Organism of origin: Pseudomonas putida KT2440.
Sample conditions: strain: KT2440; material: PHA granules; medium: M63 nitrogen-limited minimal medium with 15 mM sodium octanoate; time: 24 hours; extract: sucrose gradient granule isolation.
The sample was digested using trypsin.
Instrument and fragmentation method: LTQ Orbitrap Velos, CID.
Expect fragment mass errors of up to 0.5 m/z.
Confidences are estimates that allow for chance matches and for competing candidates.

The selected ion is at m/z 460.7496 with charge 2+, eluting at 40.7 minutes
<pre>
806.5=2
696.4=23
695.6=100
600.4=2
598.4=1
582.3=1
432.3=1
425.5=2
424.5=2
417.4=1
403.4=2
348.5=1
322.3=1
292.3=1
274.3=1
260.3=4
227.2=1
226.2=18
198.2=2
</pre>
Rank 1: PQPYIFR
Confidence in the match: very likely, 95%
Runners-up: nothing close
Modifications: none
Molecular formula: C45H65N11O10
Monoisotopic mass: 919.4916 Da
Precursor mass error: -7.5 ppm
Share of listed intensity explained: 72%
Bonds covered: 1 of 6
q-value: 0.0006
Protein match: Poly(3-hydroxyalkanoate) depolymerase (phaB, Q88D24)
Residues: 2-8
Residues whose order the peaks leave open: P1-Q2, P3-R7
Ion assignments:
- 198.2: a2
- 226.2: b2
- 695.6: y5